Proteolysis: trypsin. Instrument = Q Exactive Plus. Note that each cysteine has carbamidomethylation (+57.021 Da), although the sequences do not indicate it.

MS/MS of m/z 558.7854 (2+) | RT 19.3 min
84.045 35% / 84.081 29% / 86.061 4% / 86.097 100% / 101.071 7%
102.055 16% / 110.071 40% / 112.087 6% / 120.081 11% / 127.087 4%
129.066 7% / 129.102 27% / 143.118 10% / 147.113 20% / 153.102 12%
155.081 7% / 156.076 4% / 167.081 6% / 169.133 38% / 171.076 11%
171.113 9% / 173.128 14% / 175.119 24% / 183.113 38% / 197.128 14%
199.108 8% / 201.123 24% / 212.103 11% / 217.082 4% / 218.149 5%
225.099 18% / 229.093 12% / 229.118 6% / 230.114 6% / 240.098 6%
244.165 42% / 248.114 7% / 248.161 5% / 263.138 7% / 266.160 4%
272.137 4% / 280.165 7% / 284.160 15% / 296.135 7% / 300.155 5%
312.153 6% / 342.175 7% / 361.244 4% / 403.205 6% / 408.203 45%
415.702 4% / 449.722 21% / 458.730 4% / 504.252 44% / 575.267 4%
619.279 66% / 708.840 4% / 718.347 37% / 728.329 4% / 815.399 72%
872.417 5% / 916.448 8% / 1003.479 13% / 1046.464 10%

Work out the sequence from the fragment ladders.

Taking the precursor at m/z 558.7854 with its charge of 2+, we get a neutral mass of 1115.556 Da.

y ladder from the C-terminus, baseline water + proton = 19.018:
y1 175.119: +156.101 = R
y3 403.205: +228.086 = a gap that may be M + P, or N + N (this step gives no order)
y4 504.252: +101.047 = T
y5 619.279: +115.027 = D
y6 718.347: +99.068 = V
y7 815.399: +97.052 = P
y8 916.448: +101.049 = T
y9 1003.479: +87.031 = S
Last y ion to MH+: 113.08 = L/I

Reading, N- to C-terminus: LSTPVDT[228.086]R (unresolved stretches are given as masses). Mass does not tell L from I, so L stands for either.

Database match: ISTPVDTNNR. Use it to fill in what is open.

228.086 = NN (calculated 228.086)
The whole peptide comes to 1115.557 Da, against 1115.556 measured.

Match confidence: secure
Ions assigned:
- 86.097: imm. L/I
- 112.087: imm. R-NH3
- 169.133: PV-CO internal
- 171.113: TP-CO internal
- 173.128: a2
- 175.119: y1
- 183.113: b2-H2O
- 197.128: PV internal
- 199.108: TP internal
- 201.123: b2
- 217.082: DT internal
- 229.093: NN internal
- 272.137: y2-NH3
- 284.160: b3-H2O
- 312.153: PVD internal
- 403.205: y3
- 408.203: y7 2+
- 449.722: y8-H2O 2+
- 458.730: y8 2+
- 504.252: y4
- 619.279: y5
- 718.347: y6
- 815.399: y7
- 916.448: y8
- 1003.479: y9